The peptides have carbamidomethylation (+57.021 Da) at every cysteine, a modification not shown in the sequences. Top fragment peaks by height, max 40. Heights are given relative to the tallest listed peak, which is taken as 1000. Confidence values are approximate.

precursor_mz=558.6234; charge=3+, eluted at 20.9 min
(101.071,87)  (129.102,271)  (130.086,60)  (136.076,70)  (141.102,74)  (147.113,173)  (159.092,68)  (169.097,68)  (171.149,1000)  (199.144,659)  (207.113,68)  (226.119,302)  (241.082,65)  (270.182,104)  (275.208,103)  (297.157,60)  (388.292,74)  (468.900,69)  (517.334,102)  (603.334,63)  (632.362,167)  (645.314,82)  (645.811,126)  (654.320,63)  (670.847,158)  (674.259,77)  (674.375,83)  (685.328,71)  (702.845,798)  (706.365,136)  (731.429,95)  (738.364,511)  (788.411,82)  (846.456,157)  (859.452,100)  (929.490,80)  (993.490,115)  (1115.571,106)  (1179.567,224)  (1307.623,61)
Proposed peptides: {"VVAPQWM(ox)DVDELKK": "99%"}
Elemental formula: C75H120N18O23S | Theoretical neutral mass: 1672.8494 Da | Precursor mass error: -0.6 ppm | Share of listed intensity explained: 91% | Bonds covered: 12 of 13 | Source protein: Probable DNA replication complex GINS protein PSF2 (psf-2, O62193) | Position in protein: 61-74
Peak identities:
- y(1), 147.113
- y(2), 275.208
- y(3), 388.292
- y(4), 517.334
- y(5), 632.362
- y(6), 731.429
- y(7), 846.456
- y(8), 993.490
- y(9), 1179.567
- y(10), 1307.623
- y(10)²⁺, 654.320
- y(11)²⁺, 702.845
- y(11)³⁺, 468.900
- y(12)²⁺, 738.364
- b(2), 199.144
- b(3), 270.182
- y(1)-H2O, 129.102
- y(1)-NH3, 130.086
- y(8)-CH4SO, 929.490
- y(9)-CH4SO, 1115.571
- y(10)-H2O²⁺, 645.314
- y(10)-NH3²⁺, 645.811
- y(11)-CH4SO²⁺, 670.847
- y(12)-CH4SO²⁺, 706.365
- a(2), 171.149
- internal AP-CO, 141.102
- internal AP, 169.097
- internal PQ, 226.119
- internal APQ, 297.157
- internal PQWM(ox)D, 674.259
- imm. Q, 101.071
- imm. W, 159.092

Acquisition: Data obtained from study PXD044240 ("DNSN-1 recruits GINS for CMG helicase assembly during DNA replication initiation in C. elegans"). The sample was obtained from Caenorhabditis elegans. The sample: material: embryo extract; extract: immunoprecipitation of GFP- or TAP-tagged protein. Digestion of the proteins employed trypsin. The measurements were made on Q Exactive.